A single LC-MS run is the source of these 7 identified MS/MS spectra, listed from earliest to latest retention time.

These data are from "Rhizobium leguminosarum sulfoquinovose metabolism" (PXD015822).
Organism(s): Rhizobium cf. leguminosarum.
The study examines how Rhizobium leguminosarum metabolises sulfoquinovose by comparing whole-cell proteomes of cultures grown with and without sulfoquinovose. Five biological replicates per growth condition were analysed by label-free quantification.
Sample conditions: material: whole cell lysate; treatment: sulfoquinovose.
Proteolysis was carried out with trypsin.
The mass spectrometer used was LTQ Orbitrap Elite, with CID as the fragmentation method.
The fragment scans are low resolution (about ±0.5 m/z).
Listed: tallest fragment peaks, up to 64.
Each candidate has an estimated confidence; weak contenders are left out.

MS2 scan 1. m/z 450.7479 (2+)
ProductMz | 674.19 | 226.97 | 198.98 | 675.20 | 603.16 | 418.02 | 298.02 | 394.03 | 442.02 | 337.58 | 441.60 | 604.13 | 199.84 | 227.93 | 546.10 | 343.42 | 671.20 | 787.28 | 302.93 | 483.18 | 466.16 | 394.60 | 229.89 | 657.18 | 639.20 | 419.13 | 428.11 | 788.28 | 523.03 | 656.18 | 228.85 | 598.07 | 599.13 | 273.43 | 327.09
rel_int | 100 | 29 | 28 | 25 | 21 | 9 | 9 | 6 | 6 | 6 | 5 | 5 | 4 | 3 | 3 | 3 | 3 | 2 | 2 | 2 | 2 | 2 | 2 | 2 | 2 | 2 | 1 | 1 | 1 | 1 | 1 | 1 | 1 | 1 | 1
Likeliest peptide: LLAGQN(deam)GAR, 98%
Modified residues: deamidation on N6
Calculated monoisotopic mass: 899.4825 Da
Bonds covered: 6 of 8
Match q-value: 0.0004
Peak assignments: 198.98 a2 | 226.97 b2 | 298.02 b3 | 302.93 y3 | 337.58 y7(2+) | 394.03 y8(2+) | 418.02 y4 | 419.13 y4 13C | 441.60 precursor-H2O(2+) | 466.16 b5-NH3 | 483.18 b5 | 546.10 y5 | 603.16 y6 | 604.13 y6 13C | 674.19 y7 | 675.20 y7 13C | 787.28 y8 | 788.28 y8 13C

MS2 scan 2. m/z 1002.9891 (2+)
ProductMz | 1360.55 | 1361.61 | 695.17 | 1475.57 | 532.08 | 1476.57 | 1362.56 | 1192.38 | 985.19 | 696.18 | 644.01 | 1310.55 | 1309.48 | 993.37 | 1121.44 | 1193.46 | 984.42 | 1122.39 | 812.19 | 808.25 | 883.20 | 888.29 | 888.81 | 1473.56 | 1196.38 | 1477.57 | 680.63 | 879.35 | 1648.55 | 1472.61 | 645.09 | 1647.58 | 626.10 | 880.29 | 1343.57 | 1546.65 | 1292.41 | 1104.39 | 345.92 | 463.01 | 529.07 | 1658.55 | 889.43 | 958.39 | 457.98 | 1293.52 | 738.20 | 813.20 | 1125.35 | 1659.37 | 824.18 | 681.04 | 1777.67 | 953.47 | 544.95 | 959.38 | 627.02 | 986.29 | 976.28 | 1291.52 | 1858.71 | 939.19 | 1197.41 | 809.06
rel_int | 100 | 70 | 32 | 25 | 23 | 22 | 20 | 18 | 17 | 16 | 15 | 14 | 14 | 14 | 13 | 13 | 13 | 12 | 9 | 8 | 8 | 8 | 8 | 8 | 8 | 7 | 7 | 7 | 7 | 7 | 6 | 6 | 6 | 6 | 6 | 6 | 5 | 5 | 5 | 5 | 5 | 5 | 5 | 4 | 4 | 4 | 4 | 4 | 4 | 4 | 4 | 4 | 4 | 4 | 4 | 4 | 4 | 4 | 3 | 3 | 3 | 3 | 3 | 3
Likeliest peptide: VQETADPAAQNAIYGEAQK at M+1, 99%
Modified residues: none
Calculated monoisotopic mass: 2002.9596 Da
Bonds covered: 12 of 18
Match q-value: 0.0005
Peak assignments: 345.92 y3 | 529.07 b5 | 532.08 y5 | 626.10 b6-H2O | 644.01 b6 | 645.09 b6 13C | 680.63 y13(2+) | 695.17 y6 | 696.18 y6 13C | 738.20 y14(2+) | 808.25 y7 | 809.06 y7 13C | 812.19 b8 | 813.20 b8 13C | 824.18 y16(2+) | 879.35 y8 | 883.20 b9 | 888.81 y17(2+) | 976.28 y9-NH3 | 1104.39 y10-NH3 | 1121.44 y10 | 1125.35 b11 | 1192.38 y11 | 1193.46 y11 13C | 1196.38 b12 | 1197.41 b12 13C | 1291.52 b13-H2O | 1292.41 b13-NH3 | 1293.52 b13-NH3 13C | 1309.48 b13 | 1310.55 b13 13C | 1343.57 y13-NH3 | 1360.55 y13 | 1361.61 y13 13C | 1472.61 b14 | 1475.57 y14 | 1476.57 y14 13C | 1546.65 y15 | 1647.58 y16 | 1648.55 y16 13C | 1658.55 b16 | 1659.37 b16 13C

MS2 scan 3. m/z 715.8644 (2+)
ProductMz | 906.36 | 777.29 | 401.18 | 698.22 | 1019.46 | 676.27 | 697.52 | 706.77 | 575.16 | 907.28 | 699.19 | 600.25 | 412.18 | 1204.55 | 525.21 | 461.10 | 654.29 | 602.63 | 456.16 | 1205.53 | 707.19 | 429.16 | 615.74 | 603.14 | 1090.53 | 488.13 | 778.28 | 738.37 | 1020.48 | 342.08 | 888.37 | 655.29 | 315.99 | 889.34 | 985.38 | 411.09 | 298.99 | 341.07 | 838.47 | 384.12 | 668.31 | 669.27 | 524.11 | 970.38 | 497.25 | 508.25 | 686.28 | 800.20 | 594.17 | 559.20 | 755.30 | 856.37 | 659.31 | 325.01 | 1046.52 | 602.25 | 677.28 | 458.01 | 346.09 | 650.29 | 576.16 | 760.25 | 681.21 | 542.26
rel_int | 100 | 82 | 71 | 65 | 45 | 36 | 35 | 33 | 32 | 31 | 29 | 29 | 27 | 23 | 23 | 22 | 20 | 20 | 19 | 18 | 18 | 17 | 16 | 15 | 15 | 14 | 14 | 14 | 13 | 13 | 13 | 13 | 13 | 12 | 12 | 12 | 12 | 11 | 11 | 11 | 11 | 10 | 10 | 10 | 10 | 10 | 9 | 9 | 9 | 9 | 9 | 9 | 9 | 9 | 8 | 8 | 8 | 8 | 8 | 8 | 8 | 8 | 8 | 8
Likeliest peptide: ILNALETTNN(deam)GNR, 90%
Modified residues: deamidation on N10
Calculated monoisotopic mass: 1429.7161 Da
Bonds covered: 9 of 12
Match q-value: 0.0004
Protein: ATP synthase subunit beta (atpD, A0A7Y2W7B3)
Peak assignments: 341.07 b3 | 346.09 y3 | 384.12 a4 | 412.18 b4 | 461.10 y4 | 497.25 a5 | 508.25 b5-NH3 | 525.21 b5 | 575.16 y5 | 576.16 y5 13C | 654.29 b6 | 659.31 y12(2+) or y6-NH3 | 676.27 y6 | 677.28 y6 13C | 706.77 precursor-H2O(2+) | 738.37 b7-NH3 | 755.30 b7 | 760.25 y7-NH3 | 777.29 y7 | 778.28 y7 13C | 838.47 b8-H2O | 856.37 b8 | 888.37 y8-H2O | 906.36 y8 | 907.28 y8 13C | 970.38 b9 | 1019.46 y9 | 1020.48 y9 13C | 1090.53 y10 | 1204.55 y11 | 1205.53 y11 13C

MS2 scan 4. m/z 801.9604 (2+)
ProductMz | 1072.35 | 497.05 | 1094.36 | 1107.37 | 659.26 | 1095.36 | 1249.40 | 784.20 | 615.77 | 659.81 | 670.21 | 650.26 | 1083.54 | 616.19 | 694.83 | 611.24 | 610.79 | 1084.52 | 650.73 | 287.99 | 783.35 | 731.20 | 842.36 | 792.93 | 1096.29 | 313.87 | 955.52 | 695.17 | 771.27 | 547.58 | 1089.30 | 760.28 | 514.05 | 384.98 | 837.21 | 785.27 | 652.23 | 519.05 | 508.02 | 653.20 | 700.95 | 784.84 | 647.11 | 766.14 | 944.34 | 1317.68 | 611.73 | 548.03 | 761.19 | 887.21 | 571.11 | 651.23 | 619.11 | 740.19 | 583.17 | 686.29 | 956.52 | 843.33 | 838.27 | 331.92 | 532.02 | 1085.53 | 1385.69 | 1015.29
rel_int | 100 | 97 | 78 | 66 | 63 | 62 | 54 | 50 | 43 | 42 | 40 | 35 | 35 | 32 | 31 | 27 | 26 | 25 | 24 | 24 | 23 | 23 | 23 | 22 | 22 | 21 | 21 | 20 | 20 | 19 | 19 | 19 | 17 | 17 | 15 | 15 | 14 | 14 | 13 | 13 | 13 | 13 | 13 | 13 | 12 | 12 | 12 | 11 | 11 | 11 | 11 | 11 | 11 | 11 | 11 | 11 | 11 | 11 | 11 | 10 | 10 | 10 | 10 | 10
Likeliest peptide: VNAPHGAIALQQALAK at M+1, 99%
Modified residues: none
Calculated monoisotopic mass: 1600.9049 Da
Bonds covered: 10 of 15
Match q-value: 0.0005
Peak assignments: 514.05 y10(2+) | 519.05 b5 | 610.79 y12(2+) | 619.11 a7 | 647.11 b7 | 659.26 y13(2+) | 694.83 y14(2+) | 760.28 b8 | 761.19 b8 13C | 771.27 y7 | 842.36 y8 | 843.33 y8 13C | 944.34 b10 | 955.52 y9 | 956.52 y9 13C | 1072.35 b11 | 1083.54 y11 | 1084.52 y11 13C | 1317.68 y13

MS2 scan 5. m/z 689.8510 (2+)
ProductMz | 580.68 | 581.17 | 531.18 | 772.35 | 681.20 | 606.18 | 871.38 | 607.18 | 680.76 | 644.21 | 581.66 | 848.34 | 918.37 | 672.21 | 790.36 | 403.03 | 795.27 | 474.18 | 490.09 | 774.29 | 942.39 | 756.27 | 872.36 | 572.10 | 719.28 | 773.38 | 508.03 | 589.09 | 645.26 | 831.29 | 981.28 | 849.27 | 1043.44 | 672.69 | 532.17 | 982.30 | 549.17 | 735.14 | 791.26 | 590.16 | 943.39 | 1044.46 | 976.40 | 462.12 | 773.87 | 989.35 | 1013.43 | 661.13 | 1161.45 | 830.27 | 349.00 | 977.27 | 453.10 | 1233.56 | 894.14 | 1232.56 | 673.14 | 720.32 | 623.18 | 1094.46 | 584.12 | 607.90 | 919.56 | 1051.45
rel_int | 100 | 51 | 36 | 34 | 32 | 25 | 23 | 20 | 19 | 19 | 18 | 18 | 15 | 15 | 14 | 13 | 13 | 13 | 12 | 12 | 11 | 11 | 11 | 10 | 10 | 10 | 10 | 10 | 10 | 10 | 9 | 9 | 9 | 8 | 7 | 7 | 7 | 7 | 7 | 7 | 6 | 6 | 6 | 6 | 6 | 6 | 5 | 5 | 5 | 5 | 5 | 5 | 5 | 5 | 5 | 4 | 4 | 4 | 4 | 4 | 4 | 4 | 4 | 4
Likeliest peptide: N(deam)GYTAVQLGAGQAK, 95%
Modified residues: deamidation on N1
Calculated monoisotopic mass: 1377.6888 Da
Bonds covered: 10 of 13
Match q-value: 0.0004
Peak assignments: 403.03 y4 | 474.18 y5 | 490.09 b5-H2O | 508.03 b5 | 531.18 y6 | 532.17 y6 13C | 589.09 b6-H2O | 607.18 b6 | 644.21 y7 | 645.26 y7 13C | 681.20 precursor-H2O(2+) | 735.14 b7 | 772.35 y8 | 773.38 y8 13C | 830.27 b8-H2O | 831.29 b8-NH3 | 848.34 b8 | 849.27 b8 13C | 871.38 y9 | 872.36 y9 13C | 942.39 y10 | 943.39 y10 13C | 976.40 b10 | 1043.44 y11 | 1044.46 y11 13C | 1161.45 b12 | 1232.56 b13

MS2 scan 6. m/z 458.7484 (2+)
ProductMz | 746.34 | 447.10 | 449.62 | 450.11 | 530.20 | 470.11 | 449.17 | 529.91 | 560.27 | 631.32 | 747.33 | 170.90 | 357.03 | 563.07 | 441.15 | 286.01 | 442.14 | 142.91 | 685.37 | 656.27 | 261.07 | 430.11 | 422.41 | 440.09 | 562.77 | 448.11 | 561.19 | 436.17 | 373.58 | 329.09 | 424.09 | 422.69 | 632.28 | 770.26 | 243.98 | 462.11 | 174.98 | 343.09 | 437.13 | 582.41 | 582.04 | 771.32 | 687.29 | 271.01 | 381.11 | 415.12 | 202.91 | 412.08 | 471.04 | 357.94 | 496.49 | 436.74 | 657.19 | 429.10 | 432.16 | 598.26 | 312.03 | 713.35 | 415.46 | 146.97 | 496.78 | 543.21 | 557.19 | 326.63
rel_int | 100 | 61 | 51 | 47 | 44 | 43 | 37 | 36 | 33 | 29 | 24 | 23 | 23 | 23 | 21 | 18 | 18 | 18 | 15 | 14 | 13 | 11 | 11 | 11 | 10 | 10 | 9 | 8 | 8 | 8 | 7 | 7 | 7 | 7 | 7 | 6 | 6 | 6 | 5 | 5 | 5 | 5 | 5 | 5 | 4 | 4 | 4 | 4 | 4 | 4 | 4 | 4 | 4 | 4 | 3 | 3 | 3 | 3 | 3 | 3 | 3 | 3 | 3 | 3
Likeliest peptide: GLN(deam)ALWNK, 99%
Modified residues: deamidation on N3
Calculated monoisotopic mass: 915.4814 Da
Bonds covered: 6 of 7
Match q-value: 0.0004
Peak assignments: 142.91 a2 | 146.97 y1 | 170.90 b2 | 261.07 y2 | 286.01 b3 | 329.09 a4 | 357.03 b4 | 357.94 b4 13C | 373.58 y6(2+) | 429.10 y3-H2O | 430.11 y3-NH3 or y7(2+) | 447.10 y3 | 448.11 y3 13C | 449.62 precursor-H2O(2+) | 470.11 b5 | 471.04 b5 13C | 543.21 y4-NH3 | 560.27 y4 | 561.19 y4 13C | 631.32 y5 | 632.28 y5 13C | 656.27 b6 | 657.19 b6 13C | 746.34 y6 | 747.33 y6 13C | 770.26 b7

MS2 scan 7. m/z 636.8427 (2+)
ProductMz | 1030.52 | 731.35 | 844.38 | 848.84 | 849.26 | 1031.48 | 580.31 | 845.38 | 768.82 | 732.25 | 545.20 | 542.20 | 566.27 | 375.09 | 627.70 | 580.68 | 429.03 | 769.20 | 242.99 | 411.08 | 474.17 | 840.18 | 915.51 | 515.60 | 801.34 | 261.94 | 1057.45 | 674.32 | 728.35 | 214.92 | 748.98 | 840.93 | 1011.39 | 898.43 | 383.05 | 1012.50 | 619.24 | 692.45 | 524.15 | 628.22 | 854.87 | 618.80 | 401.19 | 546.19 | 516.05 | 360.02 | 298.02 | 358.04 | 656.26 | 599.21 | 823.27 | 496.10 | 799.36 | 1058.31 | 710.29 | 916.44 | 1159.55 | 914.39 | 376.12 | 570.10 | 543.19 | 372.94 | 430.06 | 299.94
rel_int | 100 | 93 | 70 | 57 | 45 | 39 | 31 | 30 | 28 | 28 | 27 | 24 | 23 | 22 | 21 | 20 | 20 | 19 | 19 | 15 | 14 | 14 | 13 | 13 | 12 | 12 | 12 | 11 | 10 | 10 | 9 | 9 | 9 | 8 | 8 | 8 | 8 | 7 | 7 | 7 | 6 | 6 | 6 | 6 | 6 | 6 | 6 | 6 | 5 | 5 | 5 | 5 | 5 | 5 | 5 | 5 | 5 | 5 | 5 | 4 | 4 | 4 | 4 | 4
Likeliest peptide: IEN(deam)ALGEAVLSR, 99%
Modified residues: deamidation on N3
Calculated monoisotopic mass: 1271.6721 Da
Bonds covered: 10 of 11
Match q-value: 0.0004
Peak assignments: 214.92 a2 | 242.99 b2 | 261.94 y2 | 358.04 b3 | 375.09 y3 | 376.12 y3 13C | 401.19 a4 | 411.08 b4-H2O | 429.03 b4 | 430.06 b4 13C | 474.17 y4 | 515.60 y10(2+) | 524.15 b5-H2O | 542.20 b5 | 543.19 b5 13C | 545.20 y5 | 546.19 y5 13C | 580.31 y11(2+) | 599.21 b6 | 627.70 precursor-H2O(2+) | 656.26 y6-H2O | 674.32 y6 | 710.29 b7-H2O | 728.35 b7 | 731.35 y7 | 732.25 y7 13C | 799.36 b8 | 844.38 y8 | 845.38 y8 13C | 898.43 b9 or y9-NH3 | 915.51 y9 | 916.44 y9 13C | 1011.39 b10 | 1030.52 y10 | 1031.48 y10 13C | 1159.55 y11